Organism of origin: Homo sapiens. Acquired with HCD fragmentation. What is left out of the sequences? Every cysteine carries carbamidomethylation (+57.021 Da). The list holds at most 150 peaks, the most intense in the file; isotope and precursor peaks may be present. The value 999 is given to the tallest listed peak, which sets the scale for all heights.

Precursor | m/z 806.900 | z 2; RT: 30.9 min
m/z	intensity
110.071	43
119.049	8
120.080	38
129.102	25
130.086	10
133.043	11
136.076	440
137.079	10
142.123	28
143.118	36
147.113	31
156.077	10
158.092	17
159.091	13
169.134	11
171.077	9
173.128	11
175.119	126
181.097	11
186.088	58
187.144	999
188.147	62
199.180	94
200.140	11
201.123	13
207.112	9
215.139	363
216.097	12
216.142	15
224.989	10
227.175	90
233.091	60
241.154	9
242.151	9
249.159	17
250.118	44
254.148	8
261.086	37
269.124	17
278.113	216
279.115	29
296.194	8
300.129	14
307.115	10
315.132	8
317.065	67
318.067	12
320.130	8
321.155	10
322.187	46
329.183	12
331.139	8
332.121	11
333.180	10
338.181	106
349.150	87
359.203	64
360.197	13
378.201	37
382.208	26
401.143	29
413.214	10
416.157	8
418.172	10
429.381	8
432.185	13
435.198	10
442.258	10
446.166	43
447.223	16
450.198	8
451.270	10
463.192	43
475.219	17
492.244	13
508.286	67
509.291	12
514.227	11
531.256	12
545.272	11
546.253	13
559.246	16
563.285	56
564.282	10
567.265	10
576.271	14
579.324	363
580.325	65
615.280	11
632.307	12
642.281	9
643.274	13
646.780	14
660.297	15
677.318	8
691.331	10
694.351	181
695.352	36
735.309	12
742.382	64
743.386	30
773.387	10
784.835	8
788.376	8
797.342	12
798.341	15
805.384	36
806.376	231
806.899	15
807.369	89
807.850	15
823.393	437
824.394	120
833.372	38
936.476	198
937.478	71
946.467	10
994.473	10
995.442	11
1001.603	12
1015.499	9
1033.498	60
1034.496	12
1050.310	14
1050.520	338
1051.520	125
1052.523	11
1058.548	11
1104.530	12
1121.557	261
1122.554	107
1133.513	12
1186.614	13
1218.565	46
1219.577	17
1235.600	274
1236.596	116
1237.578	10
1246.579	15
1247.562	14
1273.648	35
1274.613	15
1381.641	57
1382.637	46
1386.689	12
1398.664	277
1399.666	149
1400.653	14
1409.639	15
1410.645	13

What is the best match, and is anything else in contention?
TIYNANIEDAGIYR (almost certain, 99%)

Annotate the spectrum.
- a2, 187.144
- imm Y, 136.076
- y7, 823.393
- b2, 215.139
- y5, 579.324
- y9, 1050.520
- y12, 1398.664
- y11, 1235.600
- y10, 1121.557
- internal-YN, 278.113
- y8, 936.476
- y6, 694.351
- y12 iso1, 1399.666
- y1, 175.119
- y9 iso1, 1051.520
- y7 iso1, 824.394
- y11 iso1, 1236.596
- y10 iso1, 1122.554
- y2, 338.181
- internal-YNA, 349.150
- y8 iso1, 937.478
- y4, 508.286
- y5 iso1, 580.325
- a2 iso1, 188.147
- y9-NH3, 1033.498
- internal-NA, 186.088
- y12-NH3, 1381.641
- b5, 563.285
- y12-NH3 iso1, 1382.637
- y11-NH3, 1218.565
- internal-YN-CO, 250.118
- internal-YNAN, 463.192
- b3, 378.201
- y6 iso1, 695.352
- internal-YN iso1, 279.115
- y1-NH3, 158.092
- b4-NH3, 475.219
- y11-NH3 iso1, 1219.577
- b6-NH3, 660.297
- b2 iso1, 216.142
- prec^2, 806.899
- internal-NAN, 300.129
- b4, 492.244
- b5-NH3, 546.253
- y4 iso1, 509.291
- y9-NH3 iso1, 1034.496
- y10-NH3, 1104.530
- y9 iso2, 1052.523
- b5-H2O, 545.272
- y2-NH3, 321.155
- y3, 451.270
- b7-NH3, 773.387
- imm Y iso1, 137.079
- internal-NANI, 413.214
- internal-AGI, 242.151